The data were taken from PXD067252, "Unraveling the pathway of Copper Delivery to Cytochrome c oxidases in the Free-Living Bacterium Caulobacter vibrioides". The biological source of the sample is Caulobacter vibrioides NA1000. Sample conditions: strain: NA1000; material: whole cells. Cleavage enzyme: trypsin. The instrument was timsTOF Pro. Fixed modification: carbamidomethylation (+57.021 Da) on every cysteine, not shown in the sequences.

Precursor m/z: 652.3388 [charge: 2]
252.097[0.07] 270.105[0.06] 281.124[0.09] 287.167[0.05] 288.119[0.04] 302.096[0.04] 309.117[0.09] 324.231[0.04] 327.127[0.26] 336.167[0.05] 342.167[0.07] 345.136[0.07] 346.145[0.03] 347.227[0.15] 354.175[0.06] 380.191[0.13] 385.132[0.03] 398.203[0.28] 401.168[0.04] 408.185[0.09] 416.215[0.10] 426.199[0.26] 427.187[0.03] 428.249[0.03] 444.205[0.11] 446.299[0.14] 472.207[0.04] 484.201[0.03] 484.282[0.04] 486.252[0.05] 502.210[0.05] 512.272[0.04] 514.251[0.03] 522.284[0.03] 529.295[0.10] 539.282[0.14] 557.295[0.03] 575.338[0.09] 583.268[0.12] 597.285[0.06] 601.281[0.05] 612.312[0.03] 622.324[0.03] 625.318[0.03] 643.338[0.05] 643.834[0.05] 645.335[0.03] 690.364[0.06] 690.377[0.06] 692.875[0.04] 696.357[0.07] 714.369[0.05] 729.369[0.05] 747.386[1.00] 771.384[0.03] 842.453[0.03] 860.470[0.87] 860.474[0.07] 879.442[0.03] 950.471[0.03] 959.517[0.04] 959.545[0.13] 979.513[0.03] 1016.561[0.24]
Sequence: EGTGVLGDEVTVK (almost certain, 99%)
Modified residues: none; Theoretical neutral mass: 1302.6667 Da; Matched intensity: 52%; Source protein: Large ribosomal subunit protein bL9 (rplI, B8GVN4); Protein positions: 10-22; Precursor neutral mass: 1302.663 Da; Order not shown by the fragments: E1-T3, T11-K13
Fragment ions: b3-H2O 270.105, b3 288.119, internal GDE 302.096, b4-H2O 327.127, b4 345.136, y3 347.227, internal GDEV 401.168, a5 416.215, b5-H2O 426.199, b5 444.205, y4 446.299, a6 529.295, b6-H2O 539.282, b6 557.295, y5 575.338, p-H2O²⁺ 643.338, p-NH3²⁺ 643.834, y6 690.364, y7-H2O 729.369, y7 747.386, y8-H2O 842.453, y8 860.474, y9 959.545, y10 1016.561